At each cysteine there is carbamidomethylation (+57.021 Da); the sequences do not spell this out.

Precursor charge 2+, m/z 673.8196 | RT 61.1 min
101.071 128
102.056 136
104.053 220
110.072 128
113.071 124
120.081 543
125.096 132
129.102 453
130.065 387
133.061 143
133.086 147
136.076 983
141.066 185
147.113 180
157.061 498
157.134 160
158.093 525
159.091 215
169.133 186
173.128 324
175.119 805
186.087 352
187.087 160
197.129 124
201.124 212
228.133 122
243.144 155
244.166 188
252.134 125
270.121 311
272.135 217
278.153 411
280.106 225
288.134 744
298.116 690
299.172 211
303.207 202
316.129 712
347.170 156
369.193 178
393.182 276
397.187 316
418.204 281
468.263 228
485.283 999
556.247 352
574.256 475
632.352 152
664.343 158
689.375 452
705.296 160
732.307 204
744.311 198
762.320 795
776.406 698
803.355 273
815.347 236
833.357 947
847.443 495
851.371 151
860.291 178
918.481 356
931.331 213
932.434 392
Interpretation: NALETYVYN(+0.98)MK
Conf.: 0.80
Neutral mass: 1345.625 Da
Annotated peaks: [(147.113, "y1"), (278.153, "y2"), (393.182, "y3"), (556.247, "y4"), (186.087, "b2"), (299.172, "b3"), (129.102, "y1-H2O"), (158.093, "a2"), (102.056, "Imm-E"), (104.053, "Imm-M"), (136.076, "Imm-Y")]

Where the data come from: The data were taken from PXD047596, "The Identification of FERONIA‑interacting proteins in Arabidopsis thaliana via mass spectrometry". The sample derives from Arabidopsis thaliana. Proteins were subjected to digestion with trypsin. Which instrument and fragmentation? Q Exactive HF-X and HCD.